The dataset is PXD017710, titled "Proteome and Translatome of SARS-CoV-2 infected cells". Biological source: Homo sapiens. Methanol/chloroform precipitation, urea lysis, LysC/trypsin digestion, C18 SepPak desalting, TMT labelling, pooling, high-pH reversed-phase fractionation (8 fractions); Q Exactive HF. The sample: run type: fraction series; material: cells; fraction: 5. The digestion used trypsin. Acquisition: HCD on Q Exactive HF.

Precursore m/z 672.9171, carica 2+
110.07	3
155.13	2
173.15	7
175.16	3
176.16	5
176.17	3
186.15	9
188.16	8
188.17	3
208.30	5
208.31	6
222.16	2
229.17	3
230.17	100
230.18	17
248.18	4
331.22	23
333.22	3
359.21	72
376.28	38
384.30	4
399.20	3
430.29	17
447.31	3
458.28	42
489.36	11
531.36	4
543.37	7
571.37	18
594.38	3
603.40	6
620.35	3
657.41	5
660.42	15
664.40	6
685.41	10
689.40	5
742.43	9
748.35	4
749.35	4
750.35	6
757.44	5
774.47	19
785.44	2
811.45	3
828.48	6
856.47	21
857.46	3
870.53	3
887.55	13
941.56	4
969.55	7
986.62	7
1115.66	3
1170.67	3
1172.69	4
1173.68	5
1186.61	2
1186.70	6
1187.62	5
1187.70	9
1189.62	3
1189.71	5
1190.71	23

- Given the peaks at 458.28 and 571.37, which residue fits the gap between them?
  The two peaks differ by 113.09; this matches leucine or isoleucine (L/I), residue mass 113.08.

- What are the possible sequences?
  1. [TMT6plex]-EVINGNIK[TMT6plex], probability 99%

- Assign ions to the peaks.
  [(376.28, "y1"), (489.36, "y2"), (603.40, "y3"), (660.42, "y4"), (774.47, "y5"), (887.55, "y6"), (986.62, "y7"), (359.21, "b1"), (458.28, "b2"), (571.37, "b3"), (685.41, "b4"), (742.43, "b5"), (856.47, "b6"), (969.55, "b7"), (757.44, "y5-NH3"), (870.53, "y6-NH3"), (331.22, "a1"), (430.29, "a2"), (543.37, "a3"), (657.41, "a4"), (828.48, "a6"), (941.56, "a7"), (664.40, "p-NH3++"), (399.20, "internal-INGN"), (230.17, "cleaved tag")]

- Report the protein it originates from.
  Eukaryotic translation initiation factor 3 subunit G (EIF3G, O75821), residues 58 to 65.

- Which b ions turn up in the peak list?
  b1, b2, b3, b4, b5, b6 and b7.

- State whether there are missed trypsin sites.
  No missed sites.